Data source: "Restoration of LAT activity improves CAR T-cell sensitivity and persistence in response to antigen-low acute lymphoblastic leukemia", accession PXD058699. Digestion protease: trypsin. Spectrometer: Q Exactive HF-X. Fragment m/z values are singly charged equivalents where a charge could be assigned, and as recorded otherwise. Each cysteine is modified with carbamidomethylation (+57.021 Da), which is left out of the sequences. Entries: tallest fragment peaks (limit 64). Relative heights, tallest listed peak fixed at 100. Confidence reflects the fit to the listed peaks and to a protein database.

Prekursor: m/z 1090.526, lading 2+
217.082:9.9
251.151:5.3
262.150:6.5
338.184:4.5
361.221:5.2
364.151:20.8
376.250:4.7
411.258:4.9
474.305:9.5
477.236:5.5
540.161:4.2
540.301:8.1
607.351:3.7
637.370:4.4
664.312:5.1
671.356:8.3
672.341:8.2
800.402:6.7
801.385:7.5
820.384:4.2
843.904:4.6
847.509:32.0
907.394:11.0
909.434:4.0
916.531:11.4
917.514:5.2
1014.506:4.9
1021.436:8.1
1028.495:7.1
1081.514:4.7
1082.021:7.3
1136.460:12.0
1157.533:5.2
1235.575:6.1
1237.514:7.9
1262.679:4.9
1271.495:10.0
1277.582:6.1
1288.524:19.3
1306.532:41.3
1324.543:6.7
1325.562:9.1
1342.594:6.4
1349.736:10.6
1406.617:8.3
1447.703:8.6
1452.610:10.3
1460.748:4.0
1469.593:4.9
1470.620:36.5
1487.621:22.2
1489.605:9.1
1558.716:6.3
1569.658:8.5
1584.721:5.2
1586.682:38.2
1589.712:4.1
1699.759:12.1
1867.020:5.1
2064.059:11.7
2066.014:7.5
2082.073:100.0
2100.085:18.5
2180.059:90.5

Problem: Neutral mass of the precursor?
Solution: A neutral mass of 2179.037 Da follows from (m/z − 1.00728) × 2.

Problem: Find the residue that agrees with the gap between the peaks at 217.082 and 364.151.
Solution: Taking the difference yields 147.069, in agreement with phenylalanine (F), residue mass 147.068.

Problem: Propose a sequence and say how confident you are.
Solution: SEFIQQSSMKS[Phospho]PLYLVSR (prob. 99%)

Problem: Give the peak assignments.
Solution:
| m/z | ion |
|---|---|
| 262.150 | y2 +SR |
| 361.221 | y3 +V |
| 474.305 | y4 +L |
| 637.370 | y5 +Y |
| 847.509 | y7 +PL |
| 1014.506 | y8 +S[Phospho] |
| 1447.703 | y12 |
| 217.082 | b2 +SE |
| 364.151 | b3 +F |
| 477.236 | b4 +I |
| 820.384 | b7 +QQS |
| 916.531 | y8-H3PO4 |
| 1349.736 | y12-H3PO4 |
| 843.904 | y14-NH3++ |
| 1021.436 | b9-NH3 |
| 1235.575 | b11-H3PO4 |
| 1081.514 | p-H2O++ |
| 1082.021 | p-NH3++ |
| 2180.059 | p |

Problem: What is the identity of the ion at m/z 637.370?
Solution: The peak at m/z 637.370 is the ion y5, which here means the last 5 residues (YLVSR), charge 1+.